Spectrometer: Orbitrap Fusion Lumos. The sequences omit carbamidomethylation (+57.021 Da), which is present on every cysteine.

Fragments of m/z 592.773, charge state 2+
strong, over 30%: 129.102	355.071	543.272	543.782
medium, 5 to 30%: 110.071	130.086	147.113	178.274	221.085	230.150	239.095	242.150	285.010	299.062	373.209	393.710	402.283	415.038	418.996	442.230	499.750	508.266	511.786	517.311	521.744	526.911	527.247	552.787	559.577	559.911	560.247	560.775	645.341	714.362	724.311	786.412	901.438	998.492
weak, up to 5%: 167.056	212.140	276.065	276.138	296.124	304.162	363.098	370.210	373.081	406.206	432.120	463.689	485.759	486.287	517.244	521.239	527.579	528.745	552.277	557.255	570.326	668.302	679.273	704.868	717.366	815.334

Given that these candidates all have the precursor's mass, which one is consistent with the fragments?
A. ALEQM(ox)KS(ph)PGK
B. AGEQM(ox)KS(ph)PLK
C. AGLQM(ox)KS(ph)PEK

AGLQM(ox)KS(ph)PEK, option C. b and y ions matched in the spectrum: 4 for A, 3 for B and 10 for C.

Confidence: 0.99
What each peak is:
* 129.102 = y_1-H2O
* 130.086 = y_1-NH3
* 147.113 = y_1
* 242.150 = b_3
* 370.210 = b_4
* 373.209 = y_3
* 442.230 = y_4-H3PO4
* 463.689 = y_7-NH3++
* 508.266 = y_9-H3PO4++
* 517.244 = b_5
* 528.745 = y_8++
* 543.782 = prec-H3PO4++
* 557.255 = y_9++
* 560.775 = prec-CH4SO++
* 570.326 = y_5-H3PO4
* 645.341 = b_6
* 668.302 = y_5
* 714.362 = b_7-H3PO4
* 717.366 = y_6-H3PO4
* 815.334 = y_6